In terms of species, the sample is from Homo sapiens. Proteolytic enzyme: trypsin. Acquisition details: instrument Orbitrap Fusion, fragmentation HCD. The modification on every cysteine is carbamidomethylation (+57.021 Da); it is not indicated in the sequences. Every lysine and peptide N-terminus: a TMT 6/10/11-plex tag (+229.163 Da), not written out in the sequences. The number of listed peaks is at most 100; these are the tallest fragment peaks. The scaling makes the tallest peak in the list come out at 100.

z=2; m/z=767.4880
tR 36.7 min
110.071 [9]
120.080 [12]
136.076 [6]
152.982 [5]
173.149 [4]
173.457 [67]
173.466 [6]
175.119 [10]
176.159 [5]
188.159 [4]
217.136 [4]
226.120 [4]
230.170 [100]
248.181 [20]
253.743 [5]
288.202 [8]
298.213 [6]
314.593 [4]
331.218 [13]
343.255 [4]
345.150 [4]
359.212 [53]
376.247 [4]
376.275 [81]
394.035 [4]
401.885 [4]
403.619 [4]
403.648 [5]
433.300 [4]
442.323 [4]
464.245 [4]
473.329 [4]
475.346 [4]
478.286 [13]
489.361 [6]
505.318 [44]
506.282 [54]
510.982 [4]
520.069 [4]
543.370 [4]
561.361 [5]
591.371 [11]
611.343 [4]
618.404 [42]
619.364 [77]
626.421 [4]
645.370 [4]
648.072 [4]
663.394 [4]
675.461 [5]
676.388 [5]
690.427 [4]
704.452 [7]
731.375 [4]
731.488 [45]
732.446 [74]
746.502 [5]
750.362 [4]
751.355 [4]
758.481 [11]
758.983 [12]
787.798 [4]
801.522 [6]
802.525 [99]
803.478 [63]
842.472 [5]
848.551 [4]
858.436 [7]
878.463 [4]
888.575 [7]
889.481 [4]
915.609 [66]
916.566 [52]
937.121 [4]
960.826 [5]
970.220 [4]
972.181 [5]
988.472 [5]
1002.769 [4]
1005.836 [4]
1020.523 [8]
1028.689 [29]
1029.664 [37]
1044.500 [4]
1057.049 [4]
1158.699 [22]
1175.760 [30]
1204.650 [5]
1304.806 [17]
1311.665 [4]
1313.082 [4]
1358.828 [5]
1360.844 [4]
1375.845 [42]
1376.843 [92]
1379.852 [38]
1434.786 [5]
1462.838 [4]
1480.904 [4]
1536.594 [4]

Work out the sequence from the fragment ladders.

The precursor sits at m/z 767.4880 with charge 2+, so the neutral mass is 1532.961 Da.

Series: y; read from: C-terminus; start: water plus a proton (19.018):
y1 376.275: +357.257 = K(+229.16)
y2 505.318: +129.043 = E
y3 618.404: +113.086 = L/I
y4 731.488: +113.084 = L/I
y5 802.525: +71.037 = A
y6 915.609: +113.084 = L/I
y7 1028.689: +113.080 = L/I
y8 1175.760: +147.071 = F
How far from the last y ion to MH+? 358.21 = E with the terminal +229.16

Take a proton (1.007) as the start and read the b series from the N-terminus:
b1 359.212: +358.205 = E with the terminal +229.16
b2 506.282: +147.070 = F
b3 619.364: +113.082 = L/I
b4 732.446: +113.082 = L/I
b5 803.478: +71.032 = A
b6 916.566: +113.088 = L/I
b7 1029.664: +113.098 = L/I
b8 1158.699: +129.035 = E
Last b ion to MH+ minus water: 357.26 = K(+229.16)

The spectrum is assigned to EFLIALLEK, calculated mass 1532.958 Da. Telling L from I takes more than these masses.

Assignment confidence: 0.99
Matched peaks:
376.275,y1
505.318,y2
618.404,y3
731.488,y4
802.525,y5
915.609,y6
1028.689,y7
1175.760,y8
359.212,b1
506.282,b2
619.364,b3
732.446,b4
803.478,b5
916.566,b6
1029.664,b7
1158.699,b8
331.218,a1
478.286,a2
591.371,a3
704.452,a4
888.575,a6
758.481,prec-H2O 2+
758.983,prec-NH3 2+
298.213,int. LIA
120.080,imm F
230.170,whole tag